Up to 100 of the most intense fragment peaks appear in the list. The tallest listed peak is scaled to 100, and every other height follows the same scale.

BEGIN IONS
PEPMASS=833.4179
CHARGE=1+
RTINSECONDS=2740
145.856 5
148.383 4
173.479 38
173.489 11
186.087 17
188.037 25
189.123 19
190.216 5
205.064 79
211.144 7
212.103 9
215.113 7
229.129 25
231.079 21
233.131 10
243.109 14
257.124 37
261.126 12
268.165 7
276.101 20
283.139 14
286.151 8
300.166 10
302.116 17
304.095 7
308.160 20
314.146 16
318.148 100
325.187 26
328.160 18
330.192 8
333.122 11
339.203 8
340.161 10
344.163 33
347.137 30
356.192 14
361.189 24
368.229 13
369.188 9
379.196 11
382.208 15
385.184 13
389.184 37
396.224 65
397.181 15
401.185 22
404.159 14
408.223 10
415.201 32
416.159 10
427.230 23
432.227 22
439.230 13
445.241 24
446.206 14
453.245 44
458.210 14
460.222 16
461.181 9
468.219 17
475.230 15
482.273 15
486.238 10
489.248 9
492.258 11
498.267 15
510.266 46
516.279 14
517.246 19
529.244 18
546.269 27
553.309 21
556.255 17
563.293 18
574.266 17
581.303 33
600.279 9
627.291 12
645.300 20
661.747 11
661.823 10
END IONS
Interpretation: GM(+15.99)LAAGGAGL - 0.99
Elemental formula: C34H60N10O12S | Share of listed intensity explained: 47% | Protein's organism: Homo sapiens | Precursor neutral mass: 832.411 Da | Order not shown by the fragments: G1-M2, G9-L10
Labelled peaks: 318.148 is b3+ | 205.064 is b2+ | 396.224 is b5-CH4SO+ | 510.266 is b7-CH4SO+ | 453.245 is b6-CH4SO+ | 389.184 is b4+ | 257.124 is int. AAGG | 581.303 is b8-CH4SO+ | 546.269 is a7+ | 325.187 is b4-CH4SO+ | 445.241 is y6+ | 361.189 is a4+ | 432.227 is a5+ | 645.300 is b8+ | 189.123 is y2+ | 517.246 is b6+ | 186.087 is int. AGG | 556.255 is b7-H2O+ | 574.266 is b7+ | 460.222 is b5+ | 516.279 is y7+ | 243.109 is int. GGAG | 627.291 is b8-H2O+ | 489.248 is a6+

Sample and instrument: Derived from Homo sapiens. Sample details: run type: fraction series; strain: SK-N-MC expressing HLA-A*02:01; material: cells; health: Ewing sarcoma; treatment: untreated; extract: HLA class I peptides (bb7.2 immunoprecipitation); fraction: 8. Measurement was carried out with no protease digestion. Run on Orbitrap Fusion.